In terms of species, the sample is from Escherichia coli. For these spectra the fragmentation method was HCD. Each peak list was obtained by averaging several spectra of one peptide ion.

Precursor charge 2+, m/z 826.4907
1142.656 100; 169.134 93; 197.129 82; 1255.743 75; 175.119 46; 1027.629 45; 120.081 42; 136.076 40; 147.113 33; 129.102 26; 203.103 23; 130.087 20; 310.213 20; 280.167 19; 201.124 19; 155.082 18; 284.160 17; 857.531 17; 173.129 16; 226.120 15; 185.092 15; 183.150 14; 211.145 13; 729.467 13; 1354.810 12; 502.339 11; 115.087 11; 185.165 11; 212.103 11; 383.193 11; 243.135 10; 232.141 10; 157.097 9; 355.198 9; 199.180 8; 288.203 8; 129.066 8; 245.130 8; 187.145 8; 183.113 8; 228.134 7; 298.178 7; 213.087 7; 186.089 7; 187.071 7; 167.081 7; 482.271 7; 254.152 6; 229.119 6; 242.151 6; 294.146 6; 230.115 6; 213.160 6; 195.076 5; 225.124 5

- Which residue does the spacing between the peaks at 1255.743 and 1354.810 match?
  The two peaks differ by 99.067; this matches valine (V), residue mass 99.068.

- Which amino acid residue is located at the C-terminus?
  Arginine, R.

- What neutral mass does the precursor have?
  By the relation M = (m/z − 1.00728) × 2, M is 1650.967 Da.

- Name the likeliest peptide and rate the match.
  LSPVLN(deam)GLQNLTLLR
Posterior probability: 99%

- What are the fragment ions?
  a2 (173.129); y1 (175.119); b2-H2O (183.113); b2 (201.124); b3-H2O (280.167); internal-SPV (284.160); y2 (288.203); b3 (298.178); internal-PVL (310.213); y4 (502.339); y6 (729.467); y7 (857.531); y9 (1027.629); y10 (1142.656); y11 (1255.743); y12 (1354.810)

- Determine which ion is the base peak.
  Assignment for m/z 1142.656: y10, i.e. the last 10 residues (NGLQNLTLLR), charge 1+.

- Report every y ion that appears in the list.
  y1, y2, y4, y6, y7, y9, y10, y11 and y12.

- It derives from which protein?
  Nitrate/nitrite sensor protein NarX (narX, P0AFA2), residues 268 to 282.